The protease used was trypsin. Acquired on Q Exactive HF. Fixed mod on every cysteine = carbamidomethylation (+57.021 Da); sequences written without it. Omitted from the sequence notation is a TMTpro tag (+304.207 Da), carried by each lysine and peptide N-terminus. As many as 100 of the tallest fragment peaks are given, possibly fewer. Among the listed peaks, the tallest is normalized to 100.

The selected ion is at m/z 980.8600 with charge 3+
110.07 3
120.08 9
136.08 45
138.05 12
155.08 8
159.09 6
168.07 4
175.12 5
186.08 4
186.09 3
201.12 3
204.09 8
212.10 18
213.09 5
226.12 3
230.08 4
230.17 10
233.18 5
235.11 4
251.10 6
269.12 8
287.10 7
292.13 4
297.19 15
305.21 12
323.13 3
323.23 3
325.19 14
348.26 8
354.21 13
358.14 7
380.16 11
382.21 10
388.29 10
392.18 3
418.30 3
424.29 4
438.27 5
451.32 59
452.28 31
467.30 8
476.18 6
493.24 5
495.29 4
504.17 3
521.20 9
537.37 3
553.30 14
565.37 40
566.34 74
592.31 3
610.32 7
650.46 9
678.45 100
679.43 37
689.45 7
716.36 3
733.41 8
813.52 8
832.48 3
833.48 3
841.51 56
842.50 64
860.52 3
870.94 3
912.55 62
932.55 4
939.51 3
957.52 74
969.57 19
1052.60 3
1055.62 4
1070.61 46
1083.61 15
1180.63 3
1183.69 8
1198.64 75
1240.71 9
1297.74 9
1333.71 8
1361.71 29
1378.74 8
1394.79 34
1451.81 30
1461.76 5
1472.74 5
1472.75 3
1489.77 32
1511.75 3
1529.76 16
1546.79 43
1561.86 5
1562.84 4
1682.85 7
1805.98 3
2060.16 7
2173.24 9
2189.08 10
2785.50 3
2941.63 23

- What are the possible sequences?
  FLIYAGNDYQGPGGLLDYIDK
Confidence in the match: 99%

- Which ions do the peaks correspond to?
  b3 678.45, b8 1198.64, y2 566.34, y5 957.52, y4 842.50, b5 912.55, y1 451.32, b4 841.51, y6 1070.61, imm. Y 136.08, b11 1546.79, b2 565.37, y3 679.43, y10 1394.79, b10 1489.77, b1 452.28, y11 1451.81, b9 1361.71, b6 969.57, int GPG 212.10, b11-NH3 1529.76, b7 1083.61, int PGGLLD 553.30, int PGGL 325.19, tag ion 305.21, imm. F 120.08, a3 650.46, int NDYQ 521.20, y9 1297.74, y8 1240.71, y7 1183.69, a9 1333.71, a4 813.52, int GP 155.08, int GPGG 269.12, b13-H2O 1682.85, int AGND 358.14, int GND 287.10, int PGGLL 438.27, a10 1461.76, y12-H2O 1561.86, b10-NH3 1472.74, y12-NH3 1562.84, int YA 235.11, int ND 230.08, a7 1055.62, a1 424.29, int YQ 292.13, int LDY 392.18, y6-H2O 1052.60, y5-H2O 939.51, a2 537.37, b8-H2O 1180.63, int QG 186.09

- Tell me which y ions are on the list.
  y1, y2, y3, y4, y5, y6, y7, y8, y9, y10 and y11.

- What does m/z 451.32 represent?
  The ion observed at m/z 451.32 is y1. It represents the last residue (K), charge 1+.

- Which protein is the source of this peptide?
  SEC14-like protein 1 (Sec14l1, A6HL08), residues 461 to 481.

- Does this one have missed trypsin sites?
  None were missed.